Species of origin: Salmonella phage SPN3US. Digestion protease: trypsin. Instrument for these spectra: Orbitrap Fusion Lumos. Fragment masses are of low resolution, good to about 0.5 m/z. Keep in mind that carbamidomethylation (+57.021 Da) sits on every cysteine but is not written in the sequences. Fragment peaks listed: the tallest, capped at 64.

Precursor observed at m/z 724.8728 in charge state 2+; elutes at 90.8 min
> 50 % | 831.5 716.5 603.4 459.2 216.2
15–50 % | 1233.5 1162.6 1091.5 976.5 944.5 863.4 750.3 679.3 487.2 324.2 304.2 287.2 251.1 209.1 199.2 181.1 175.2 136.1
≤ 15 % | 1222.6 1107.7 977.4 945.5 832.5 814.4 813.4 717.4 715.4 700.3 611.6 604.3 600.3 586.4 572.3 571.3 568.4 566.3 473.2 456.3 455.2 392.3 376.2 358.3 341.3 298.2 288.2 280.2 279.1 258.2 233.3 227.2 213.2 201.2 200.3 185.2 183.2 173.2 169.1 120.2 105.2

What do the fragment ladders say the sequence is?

Taking the precursor at m/z 724.8728 with its charge of 2+, we get a neutral mass of 1447.731 Da.

y-ion series, C-terminus onward, starting at 19.018 (water plus a proton):
y1 175.2: +156.2 = R
y2 304.2: +129.0 = E
y4 566.3: +262.1 = a gap (could be D + F, or D + M(+15.99), or M + M, or V + Y, in either order)
y5 679.3: +113.0 = L/I
y6 750.3: +71.0 = A
y7 863.4: +113.1 = L/I
y8 976.5: +113.1 = L/I
y9 1091.5: +115.0 = D
y10 1162.6: +71.1 = A
y11 1233.5: +70.9 = A
Gap between the last y ion and the whole peptide (MH+): 215.2 = a gap (could be K/Q + S, or N + T, in either order)

b ladder from the N-terminus, baseline proton = 1.007:
b2 216.2: +215.2 = a gap (could be K/Q + S, or N + T, in either order)
b3 287.2: +71.0 = A
b4 358.3: +71.1 = A
b5 473.2: +114.9 = D
b6 586.4: +113.2 = L/I

These steps get as far as [215.2]AADLLAL[262.1]ER, leaving the gaps open. L stands for leucine or isoleucine, which have the same mass.

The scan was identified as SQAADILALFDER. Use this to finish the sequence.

The gap of 215.2 is SQ, calculated 215.091.
The gap of 262.1 is FD, calculated 262.095.
The whole peptide comes to 1447.731 Da, against 1447.731 measured.

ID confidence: 99%
What each peak is: 216.2 is b2+; 863.4 is y7+; 304.2 is y2+; 750.3 is y6+; 287.2 is b3+; 1233.5 is y11+; 199.2 is b2-NH3+; 1091.5 is y9+; 976.5 is y8+; 1162.6 is y10+; 175.2 is y1+; 679.3 is y5+; 566.3 is y4+; 586.4 is b6+; 473.2 is b5+; 455.2 is b5-H2O+; 120.2 is immonium F; 358.3 is b4+; 977.4 is y8+ 13C; 568.4 is b6-H2O+; 341.3 is b4-NH3+